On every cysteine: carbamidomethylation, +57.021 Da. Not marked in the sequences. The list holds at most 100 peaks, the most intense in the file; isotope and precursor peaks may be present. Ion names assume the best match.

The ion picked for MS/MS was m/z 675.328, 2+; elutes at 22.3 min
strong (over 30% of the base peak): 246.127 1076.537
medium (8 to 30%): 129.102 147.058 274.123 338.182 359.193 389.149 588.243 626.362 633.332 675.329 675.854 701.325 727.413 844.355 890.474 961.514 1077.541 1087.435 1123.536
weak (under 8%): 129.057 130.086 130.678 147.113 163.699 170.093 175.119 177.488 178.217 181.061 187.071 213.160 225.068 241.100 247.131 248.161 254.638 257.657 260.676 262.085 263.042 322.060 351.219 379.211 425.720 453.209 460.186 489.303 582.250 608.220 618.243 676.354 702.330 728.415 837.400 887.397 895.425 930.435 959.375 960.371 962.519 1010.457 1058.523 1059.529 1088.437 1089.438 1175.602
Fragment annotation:
129.102  y1-H2O+
130.086  y1-NH3+
147.058  a1+
147.113  y1+
187.071  internal DA
246.127  a2+
247.131  a2+ 13C
248.161  y2+
274.123  b2+
359.193  y3-NH3+
379.211  internal HIQ
389.149  b3+
460.186  b4+
489.303  y4+
626.362  y5+
675.329  parent++
727.413  y6+
728.415  y6+ 13C
890.474  y7+
961.514  y8+
962.519  y8+ 13C
1058.523  y9-H2O+
1059.529  y9-H2O+ 13C
1076.537  y9+
1077.541  y9+ 13C
1175.602  y10+
Rank 1: [+43.0058]-MVDAYTHIQTK (moderate, 75%)
Measured neutral mass: 1348.641 Da

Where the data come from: The sample is from Flavobacterium johnsoniae UW101. The protein sample was treated with trypsin for digestion. Which instrument? Orbitrap Fusion Lumos.